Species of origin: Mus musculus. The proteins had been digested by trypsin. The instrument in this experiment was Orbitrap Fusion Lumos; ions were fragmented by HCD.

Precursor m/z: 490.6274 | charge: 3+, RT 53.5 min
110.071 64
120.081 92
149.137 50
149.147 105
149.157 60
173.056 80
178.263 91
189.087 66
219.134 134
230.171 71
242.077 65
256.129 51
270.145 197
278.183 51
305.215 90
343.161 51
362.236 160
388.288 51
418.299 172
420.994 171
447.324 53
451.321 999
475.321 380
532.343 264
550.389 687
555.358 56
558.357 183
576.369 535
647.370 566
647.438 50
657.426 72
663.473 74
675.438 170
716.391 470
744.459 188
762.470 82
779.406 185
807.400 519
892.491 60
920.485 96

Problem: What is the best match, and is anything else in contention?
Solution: (tmtpro)-GLGDC(cam)LVK(tmtpro) (very strong, 99%)

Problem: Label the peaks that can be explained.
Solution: 451.321 is y1 | 550.389 is y2 | 647.370 is b4 | 807.400 is b5 | 475.321 is b2 | 532.343 is b3 | 779.406 is a5 | 362.236 is b1 | 920.485 is b6 | 305.215 is whole tag | 173.056 is int(GD) | 663.473 is y3 | 892.491 is a6 | 447.324 is a2

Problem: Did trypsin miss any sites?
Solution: None were missed.

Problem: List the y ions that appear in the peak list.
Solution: y1, y2 and y3.